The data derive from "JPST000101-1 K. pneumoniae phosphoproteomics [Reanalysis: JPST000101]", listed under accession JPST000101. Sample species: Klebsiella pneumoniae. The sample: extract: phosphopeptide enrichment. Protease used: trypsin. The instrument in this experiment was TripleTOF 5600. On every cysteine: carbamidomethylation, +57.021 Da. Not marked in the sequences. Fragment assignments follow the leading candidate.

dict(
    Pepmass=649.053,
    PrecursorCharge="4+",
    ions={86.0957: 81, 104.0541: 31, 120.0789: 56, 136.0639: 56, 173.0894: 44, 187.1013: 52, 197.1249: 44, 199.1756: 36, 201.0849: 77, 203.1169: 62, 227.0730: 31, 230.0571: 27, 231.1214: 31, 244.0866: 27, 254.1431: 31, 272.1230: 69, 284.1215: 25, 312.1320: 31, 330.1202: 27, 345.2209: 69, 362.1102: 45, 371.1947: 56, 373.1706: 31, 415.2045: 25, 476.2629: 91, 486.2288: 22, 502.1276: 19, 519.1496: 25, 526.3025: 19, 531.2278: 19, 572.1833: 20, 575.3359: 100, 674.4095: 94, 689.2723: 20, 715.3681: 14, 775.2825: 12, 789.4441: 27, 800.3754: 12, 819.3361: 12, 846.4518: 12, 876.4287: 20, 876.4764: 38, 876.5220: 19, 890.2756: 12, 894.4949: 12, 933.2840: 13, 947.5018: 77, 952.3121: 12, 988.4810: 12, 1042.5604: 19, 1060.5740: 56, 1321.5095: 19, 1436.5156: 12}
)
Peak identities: {"imm L/I": 86.0957, "imm M": 104.0541, "a2": 173.0894, "b2": 201.0849, "b3": 272.1230, "y3": 345.2209, "b4": 371.1947, "internal ASDV": 373.1706, "y4": 476.2629, "internal CDQD": 519.1496, "b5": 531.2278, "y5": 575.3359, "y6": 674.4095, "y7": 789.4441, "y8": 876.4764, "y9": 947.5018, "y10-H2O": 1042.5604, "y10": 1060.5740}
Proposed peptide: AEAVCDQDAMDDVILASDVVMVAR (0.99)
Calculated monoisotopic mass: 2592.1870 Da
Intensity explained: 53%
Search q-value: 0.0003
Precursor neutral mass: 2592.183 Da
Order not fixed by the main ion series: A1-E2, D6-I14, V22-R24